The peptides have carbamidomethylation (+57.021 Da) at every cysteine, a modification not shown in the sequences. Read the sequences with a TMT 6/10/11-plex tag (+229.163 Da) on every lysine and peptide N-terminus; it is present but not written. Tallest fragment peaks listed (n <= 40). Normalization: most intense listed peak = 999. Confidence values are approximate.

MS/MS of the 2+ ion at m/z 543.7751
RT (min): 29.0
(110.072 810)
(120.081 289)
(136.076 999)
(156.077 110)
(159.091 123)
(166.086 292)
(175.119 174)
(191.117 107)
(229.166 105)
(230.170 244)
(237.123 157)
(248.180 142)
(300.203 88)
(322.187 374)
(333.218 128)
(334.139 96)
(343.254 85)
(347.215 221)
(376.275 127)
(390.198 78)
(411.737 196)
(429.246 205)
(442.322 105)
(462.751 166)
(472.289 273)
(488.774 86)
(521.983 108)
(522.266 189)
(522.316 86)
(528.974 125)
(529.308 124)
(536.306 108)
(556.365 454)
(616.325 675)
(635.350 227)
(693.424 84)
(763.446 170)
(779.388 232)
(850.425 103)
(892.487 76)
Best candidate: ASGGNYAAF
Probability: 98%
Competing matches: none
Molecular formula: C46[13C]4H72N11[15N]O15
Calculated mass: 1085.5345 Da
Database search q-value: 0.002
Source protein: HD family phosphohydrolase (DQK91_03820, A0A6P1ZL16)
Position in protein: 359-367
Organism: Oceanidesulfovibrio marinus
Precursor neutral mass: 1085.536 Da
Peptide ends: one end was not made by the enzyme
Residues whose order the peaks leave open: A1-N5
Annotation:
(110.072 810) n/a
(120.081 289) imm. F
(136.076 999) imm. Y
(156.077 110) n/a
(159.091 123) n/a
(166.086 292) y1
(175.119 174) n/a
(191.117 107) n/a
(229.166 105) n/a
(230.170 244) tag ion
(237.123 157) y2
(248.180 142) n/a
(300.203 88) n/a
(322.187 374) n/a
(333.218 128) n/a
(334.139 96) n/a
(343.254 85) n/a
(347.215 221) n/a
(376.275 127) n/a
(390.198 78) n/a
(411.737 196) n/a
(429.246 205) n/a
(442.322 105) n/a
(462.751 166) n/a
(472.289 273) n/a
(488.774 86) n/a
(521.983 108) n/a
(522.266 189) n/a
(522.316 86) n/a
(528.974 125) n/a
(529.308 124) n/a
(536.306 108) n/a
(556.365 454) n/a
(616.325 675) b5
(635.350 227) n/a
(693.424 84) n/a
(763.446 170) n/a
(779.388 232) b6
(850.425 103) b7
(892.487 76) n/a

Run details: The biological source of the sample is Oceanidesulfovibrio marinus. Conditions of this sample: run type: fraction series; strain: CS1; material: cells. Enzymatic digestion was performed using trypsin. Setup: Q Exactive Plus, HCD.